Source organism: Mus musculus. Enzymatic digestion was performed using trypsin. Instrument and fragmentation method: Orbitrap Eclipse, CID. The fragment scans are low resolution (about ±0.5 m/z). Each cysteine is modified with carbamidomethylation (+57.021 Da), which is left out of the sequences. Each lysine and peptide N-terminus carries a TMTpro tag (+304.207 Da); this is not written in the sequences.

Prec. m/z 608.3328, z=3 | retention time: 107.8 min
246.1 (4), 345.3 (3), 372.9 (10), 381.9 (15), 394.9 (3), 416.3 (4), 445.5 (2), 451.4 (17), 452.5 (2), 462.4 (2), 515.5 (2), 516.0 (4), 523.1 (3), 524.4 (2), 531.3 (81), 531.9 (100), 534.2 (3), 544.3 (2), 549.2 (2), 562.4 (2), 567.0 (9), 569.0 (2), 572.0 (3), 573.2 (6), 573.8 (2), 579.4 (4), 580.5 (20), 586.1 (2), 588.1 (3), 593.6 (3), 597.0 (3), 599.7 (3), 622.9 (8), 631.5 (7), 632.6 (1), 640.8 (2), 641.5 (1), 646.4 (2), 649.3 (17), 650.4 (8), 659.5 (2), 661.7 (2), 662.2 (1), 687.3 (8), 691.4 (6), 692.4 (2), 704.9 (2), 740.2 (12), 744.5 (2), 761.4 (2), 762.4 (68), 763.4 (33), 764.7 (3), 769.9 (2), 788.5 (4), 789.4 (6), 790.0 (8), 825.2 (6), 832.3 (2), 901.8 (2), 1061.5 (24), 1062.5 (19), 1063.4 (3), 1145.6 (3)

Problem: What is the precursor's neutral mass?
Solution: Evaluating 3 × (m/z − 1.00728) gives 1821.977 Da.

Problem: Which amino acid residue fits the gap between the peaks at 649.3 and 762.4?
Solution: The gap amounts to 113.1; the matching residue is leucine or isoleucine (L/I) at residue mass 113.1.

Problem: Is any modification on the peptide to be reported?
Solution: Negative.

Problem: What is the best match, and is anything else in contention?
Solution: {"AGDTIPCIFQAVAR": 0.99}

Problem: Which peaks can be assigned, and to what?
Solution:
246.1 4 y2
345.3 3 y3
372.9 10 ?
381.9 15 b5(2+)
394.9 3 ?
416.3 4 y4
445.5 2 ?
451.4 17 ?
452.5 2 ?
462.4 2 ?
515.5 2 ?
516.0 4 ?
523.1 3 ?
524.4 2 ?
531.3 81 y9(2+)
531.9 100 ?
534.2 3 ?
544.3 2 y5
549.2 2 ?
562.4 2 ?
567.0 9 b8(2+)
569.0 2 ?
572.0 3 ?
573.2 6 ?
573.8 2 ?
579.4 4 ?
580.5 20 ?
586.1 2 ?
588.1 3 ?
593.6 3 ?
597.0 3 ?
599.7 3 ?
622.9 8 ?
631.5 7 ?
632.6 1 ?
640.8 2 ?
641.5 1 ?
646.4 2 ?
649.3 17 b4
650.4 8 b4+i
659.5 2 ?
661.7 2 ?
662.2 1 ?
687.3 8 y12-NH3(2+) or y12-H2O(2+)
691.4 6 y6
692.4 2 y6+i
704.9 2 ?
740.2 12 b11(2+)
744.5 2 ?
761.4 2 ?
762.4 68 b5
763.4 33 b5+i
764.7 3 ?
769.9 2 ?
788.5 4 ?
789.4 6 b12(2+)
790.0 8 ?
825.2 6 ?
832.3 2 ?
901.8 2 ?
1061.5 24 y9
1062.5 19 y9+i
1063.4 3 ?
1145.6 3 ?

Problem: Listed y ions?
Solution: y2, y3, y4, y5, y6 and y9.